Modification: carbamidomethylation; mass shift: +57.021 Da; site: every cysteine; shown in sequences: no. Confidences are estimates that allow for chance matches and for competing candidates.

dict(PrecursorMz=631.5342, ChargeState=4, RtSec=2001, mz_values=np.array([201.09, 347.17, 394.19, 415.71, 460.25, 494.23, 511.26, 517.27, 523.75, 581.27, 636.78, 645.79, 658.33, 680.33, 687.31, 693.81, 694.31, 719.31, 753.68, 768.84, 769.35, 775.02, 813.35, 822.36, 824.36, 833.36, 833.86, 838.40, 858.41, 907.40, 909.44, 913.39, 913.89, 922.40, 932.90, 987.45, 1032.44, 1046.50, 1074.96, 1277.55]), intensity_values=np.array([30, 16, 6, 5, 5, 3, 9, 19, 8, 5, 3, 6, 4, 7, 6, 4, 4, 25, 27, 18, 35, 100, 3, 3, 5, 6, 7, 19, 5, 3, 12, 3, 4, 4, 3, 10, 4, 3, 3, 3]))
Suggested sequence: AEPRQEFEVM(ox)EDHAGTYGLGDR 0.99
PTMs: oxidation on M10; Calculated monoisotopic mass: 2522.1132 Da; Cleavages seen: 13 of 21; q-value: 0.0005; Source protein: Microtubule-associated protein tau (MAPT, P10636); Location: 2-23
Fragment annotation: y20 3+ = 775.02, b2 = 201.09, y13 2+ = 719.31, y5 = 517.27, y8 = 838.40, y14 2+ = 768.84, y3 = 347.17, y9 = 909.44, b8 = 987.45, internal-EPRQ = 511.26, y10 2+ = 523.75, y6 = 680.33, y15 2+ isotope = 833.86, y12 2+ = 645.79, y13-CH4SO 2+ = 687.31, y15 2+ = 833.36, y15-H2O 2+ = 824.36, b7 = 858.41, y4 = 460.25, y11 2+ = 581.27, b16-NH3 2+ = 913.89, internal-PRQEF = 658.33, b6-NH3 = 694.31, b16 2+ = 922.40, b18 2+ = 1032.44, y12-H2O 2+ = 636.78, b16-H2O 2+ = 913.39, b8 2+ = 494.23, y10 = 1046.50

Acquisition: The sample analysed here came from Homo sapiens. Conditions of this sample: material: recombinant tau protein; treatment: GSK3β in vitro phosphorylation; tau isoform: 2N4R. Digestion enzyme: trypsin. The instrument in this experiment was Orbitrap Exploris 480; ions were fragmented by HCD.